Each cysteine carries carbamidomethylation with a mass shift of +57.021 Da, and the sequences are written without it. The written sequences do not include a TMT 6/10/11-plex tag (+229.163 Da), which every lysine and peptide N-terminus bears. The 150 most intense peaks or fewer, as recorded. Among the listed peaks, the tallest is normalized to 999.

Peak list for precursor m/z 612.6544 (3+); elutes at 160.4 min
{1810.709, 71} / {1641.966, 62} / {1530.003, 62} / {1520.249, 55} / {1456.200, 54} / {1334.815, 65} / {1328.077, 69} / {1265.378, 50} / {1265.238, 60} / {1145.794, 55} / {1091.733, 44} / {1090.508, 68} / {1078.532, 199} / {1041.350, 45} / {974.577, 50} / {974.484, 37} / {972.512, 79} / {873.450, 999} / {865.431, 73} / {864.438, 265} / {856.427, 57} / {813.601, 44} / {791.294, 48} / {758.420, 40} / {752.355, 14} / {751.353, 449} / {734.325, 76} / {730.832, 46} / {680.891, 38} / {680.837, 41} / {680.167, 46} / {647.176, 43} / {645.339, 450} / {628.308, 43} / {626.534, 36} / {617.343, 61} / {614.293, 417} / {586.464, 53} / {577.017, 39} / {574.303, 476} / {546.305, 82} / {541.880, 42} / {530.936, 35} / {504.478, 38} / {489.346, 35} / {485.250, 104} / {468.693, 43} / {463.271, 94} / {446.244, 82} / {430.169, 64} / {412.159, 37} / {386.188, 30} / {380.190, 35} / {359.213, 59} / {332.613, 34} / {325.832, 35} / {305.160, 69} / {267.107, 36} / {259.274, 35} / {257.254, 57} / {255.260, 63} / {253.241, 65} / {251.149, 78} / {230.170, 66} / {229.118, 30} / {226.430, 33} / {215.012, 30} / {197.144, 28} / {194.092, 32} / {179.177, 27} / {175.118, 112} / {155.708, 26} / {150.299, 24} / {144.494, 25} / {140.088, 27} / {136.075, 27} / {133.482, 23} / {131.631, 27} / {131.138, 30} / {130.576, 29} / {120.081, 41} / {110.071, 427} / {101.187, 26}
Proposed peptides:
  ESQALDVLHEYFR | very strong
Mods: only the fixed ones
Elemental formula: C80[13C]4H127N20[15N]O25
Monoisotopic mass: 1834.9417 Da
Precursor error: -0.2 ppm
Source protein: 40S ribosomal protein S12 (MGAL_10B089886, A0A8B6D961)
Location: 123-135
Organism: Mytilus galloprovincialis
Observed mass: 1834.941 Da
Residues whose order the peaks leave open: Y11-F12
Peaks accounted for:
175.118 y_1+
485.250 y_3+
614.293 y_4+
751.353 y_5+
864.438 y_6+
1078.532 y_8+
359.213 b_1+
446.244 b_2+
574.303 b_3+
645.339 b_4+
758.420 b_5+
873.450 b_6+
972.512 b_7+
305.160 y_2-NH3+
734.325 y_5-NH3+
628.308 b_4-NH3+
856.427 b_6-NH3+
546.305 a_3+
617.343 a_4+
229.118 internal-LD
251.149 internal-LH
267.107 internal-HE
380.190 internal-LHE
412.159 internal-HEY-H2O
430.169 internal-HEY
110.071 imm(H)
120.081 imm(F)
136.075 imm(Y)
230.170 whole tag
131.138 tag reporter
752.355 y_5+ M+1

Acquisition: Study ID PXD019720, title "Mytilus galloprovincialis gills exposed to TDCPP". Source species: Mytilus galloprovincialis. Protease used: trypsin. Tandem mass spectra were obtained on LTQ Orbitrap Elite.